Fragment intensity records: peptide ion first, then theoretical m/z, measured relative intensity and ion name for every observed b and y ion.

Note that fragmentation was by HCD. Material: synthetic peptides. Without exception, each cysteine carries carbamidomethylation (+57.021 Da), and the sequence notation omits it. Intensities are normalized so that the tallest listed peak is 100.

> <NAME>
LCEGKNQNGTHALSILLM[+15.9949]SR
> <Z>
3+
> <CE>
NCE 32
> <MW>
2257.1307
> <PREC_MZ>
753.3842
     mass Abundance Annotation
=============================
  175.119        47        y1
  274.122       100        b2
  403.165        29        b3
  460.186         8        b4
  522.270        31        y4
  578.829        30     y10²⁺
  588.281        12        b5
  620.280        55     b11²⁺
  635.354        59        y5
  655.799        81     b12²⁺
  712.341        34     b13²⁺
  714.885        11     y13²⁺
  755.857        23     b14²⁺
  812.399        15     b15²⁺
  835.471        87        y7
  835.936        26     y15²⁺
  899.983        12     y16²⁺
  928.494        35     y17²⁺
  948.555        68        y8
  993.015        53     y18²⁺
  999.001        21     b18²⁺
 1019.592        49        y9
 1102.495        16       b10

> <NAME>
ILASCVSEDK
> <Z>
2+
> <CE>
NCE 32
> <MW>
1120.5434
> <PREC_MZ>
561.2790
     mass Abundance Annotation
=============================
  147.113         2        y1
  227.175        35        b2
  262.140         5        y2
  298.213         4        b3
  369.160         1      y6²⁺
  385.245         1        b4
  391.182         3        y3
  412.676         1      y7²⁺
  448.195         1      y8²⁺
  478.214        15        y4
  504.737         2      y9²⁺
  577.283         8        y5
  737.313         9        y6
  824.345        27        y7
  895.383       100        y8
 1008.467        22        y9

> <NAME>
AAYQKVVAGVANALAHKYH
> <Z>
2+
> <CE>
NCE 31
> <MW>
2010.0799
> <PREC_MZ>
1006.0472
     mass Abundance Annotation
=============================
  156.077        41        y1
  306.145        25        b3
  319.140        26        y2
  434.203        43        b4
  447.235        24        y3
  562.298        24        b5
  562.304        24     y10²⁺
  584.294        35        y4
  655.331        21        y5
  661.367       100        b6
  760.435        55        b7
  768.415         8        y6
  789.449        18     y15²⁺
  831.472        27        b8
  839.452        11        y7
  846.981        17     b17²⁺
  853.478         8     y16²⁺
  888.494        10        b9
  928.513        32     b18²⁺
  935.010        11     y17²⁺
  953.495        17        y8
  987.562         9       b10
 1024.532        33        y9
 1123.601         9       y10
 1180.622        54       y11
 1251.659        75       y12
 1350.728        86       y13
 1449.796        46       y14
 1564.859         8       b16
 1577.891        12       y15

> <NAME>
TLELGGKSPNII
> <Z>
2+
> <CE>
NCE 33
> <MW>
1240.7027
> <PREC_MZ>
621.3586
     mass Abundance Annotation
=============================
  132.102        11        y1
  215.139       100        b2
  245.186        10        y2
  344.182        48        b3
  456.282        27        y4
  457.266         6        b4
  543.314        11        y5
  571.309         2        b6
  671.409         5        y6
  699.404         4        b7
  728.430        11        y7
  785.452        49        y8
  786.436        22        b8
  898.536        26        y9
  997.531        36       b10
 1027.578        20       y10
 1110.615         3       b11

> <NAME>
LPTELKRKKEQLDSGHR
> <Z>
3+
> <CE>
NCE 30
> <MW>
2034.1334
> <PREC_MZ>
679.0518
     mass Abundance Annotation
=============================
  175.119        30        y1
  211.144        13        b2
  312.192         5        b3
  369.199         3        y3
  419.761         2      b7²⁺
  441.234         9        b4
  456.231        58        y4
  471.225         2      y8²⁺
  483.808         3      b8²⁺
  535.273         7      y9²⁺
  547.856        19      b9²⁺
  554.318         3        b5
  571.258        18        y5
  599.320         6     y10²⁺
  612.377        12     b10²⁺
  676.406        20     b11²⁺
  677.371        17     y11²⁺
  684.342        15        y6
  732.948        12     b12²⁺
  741.418        25     y12²⁺
  790.462        32     b13²⁺
  797.960        29     y13²⁺
  812.401        12        y7
  862.482        28     y14²⁺
  862.489        28     b15²⁺
  913.006       100     y15²⁺
  931.018        20     b16²⁺
  941.444        13        y8
  961.532        44     y16²⁺
  966.609         3        b8
 1069.538         3        y9
 1094.704         2        b9
 1197.633         2       y10

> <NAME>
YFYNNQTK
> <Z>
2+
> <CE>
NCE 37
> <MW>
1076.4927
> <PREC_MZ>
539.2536
     mass Abundance Annotation
=============================
  147.113         8        y1
  248.160        18        y2
  311.139        24        b2
  376.219        12        y3
  490.262        31        y4
  604.305        44        y5
  702.288         1        b5
  767.368       100        y6
  914.437        28        y7

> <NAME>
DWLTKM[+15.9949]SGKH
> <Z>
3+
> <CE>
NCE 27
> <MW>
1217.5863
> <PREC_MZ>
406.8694
     mass Abundance Annotation
=============================
  156.077        86        y1
  288.134         3      y5²⁺
  302.114        35        b2
  341.193         3        y3
  352.181        15      y6²⁺
  402.705        53      y7²⁺
  415.198         2        b3
  428.225         8        y4
  459.247       100      y8²⁺
  552.287         4      y9²⁺
  575.261        11        y5
  703.356         7        y6
  804.403         3        y7

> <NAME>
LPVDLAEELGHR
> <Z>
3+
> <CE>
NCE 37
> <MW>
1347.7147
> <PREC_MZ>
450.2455
     mass Abundance Annotation
=============================
  156.593         7      y2²⁺
  175.119        48        y1
  185.103         7      y3²⁺
  211.144        12        b2
  241.645         7      y4²⁺
  306.167         1      y5²⁺
  310.213         2        b3
  369.199       100        y3
  370.688         2      y6²⁺
  406.206         5      y7²⁺
  425.239        39        b4
  462.749         3      y8²⁺
  482.283        63        y4
  520.262         2      y9²⁺
  538.324         5        b5
  569.796         1     y10²⁺
  609.361         3        b6
  611.326        44        y5
  618.323         1     y11²⁺
  738.403         3        b7
  740.369        37        y6
  811.406        43        y7
  867.446         1        b8
  924.490        15        y8
 1039.517        28        y9
 1138.585         7       y10

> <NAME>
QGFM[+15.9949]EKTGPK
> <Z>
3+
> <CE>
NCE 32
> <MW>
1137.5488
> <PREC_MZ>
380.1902
     mass Abundance Annotation
=============================
  147.113        60        y1
  201.621         2      y4²⁺
  244.166        59        y2
  265.668         5      y5²⁺
  301.187        71        y3
  330.190         4      y6²⁺
  402.235       100        y4
  403.707        56      y7²⁺
  477.242        23      y8²⁺
  496.729         8      b9²⁺
  505.752        16      y9²⁺
  530.330        36        y5
  659.372        44        y6
  806.408        13        y7

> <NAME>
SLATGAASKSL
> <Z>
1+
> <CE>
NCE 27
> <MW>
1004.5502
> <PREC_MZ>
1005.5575
     mass Abundance Annotation
=============================
  347.229        26        y3
  434.261        47        y4
  501.267        25        b6
  505.298        45        y5
  572.304        53        b7
  633.357        29        y7
  659.336        25        b8
  734.404        53        y8
  787.431        54        b9
  805.441        31        y9
  874.463       100       b10

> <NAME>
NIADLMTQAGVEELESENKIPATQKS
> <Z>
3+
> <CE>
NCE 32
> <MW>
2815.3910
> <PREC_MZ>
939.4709
     mass Abundance Annotation
=============================
  228.134        57        b2
  234.145        11        y2
  299.171        13        b3
  362.203         7        y3
  414.198        30        b4
  463.251        10        y4
  527.282        12        b5
  631.341       100        y6
  744.425         9        y7
  759.371         2        b7
  872.520         3        y8
  929.973         3     y17²⁺
  965.492         9     y18²⁺
  986.563         3        y9
 1080.045         3     y20²⁺
 1202.638        12       y11
 1331.680         3       y12
 1444.764         4       y13

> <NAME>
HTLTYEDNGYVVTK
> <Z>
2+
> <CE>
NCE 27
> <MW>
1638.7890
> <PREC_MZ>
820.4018
     mass Abundance Annotation
=============================
  147.113        18        y1
  239.114       100        b2
  248.160        44        y2
  347.229        31        y3
  352.198        14        b3
  446.297        12        y4
  453.246         5        b4
  516.225        12      b9²⁺
  597.757        15     b10²⁺
  647.291         5     b11²⁺
  666.382         5        y6
  745.352         6        b6
  780.425        18        y7
  860.378        13        b7
  895.452        15        y8
 1024.495        23        y9
 1031.443        19        b9
 1187.558        26       y10
 1194.506        29       b10
 1288.606        44       y11
 1293.575        34       b11
 1392.643        22       b12
 1401.690        79       y12
 1493.691         5       b13
 1502.737        39       y13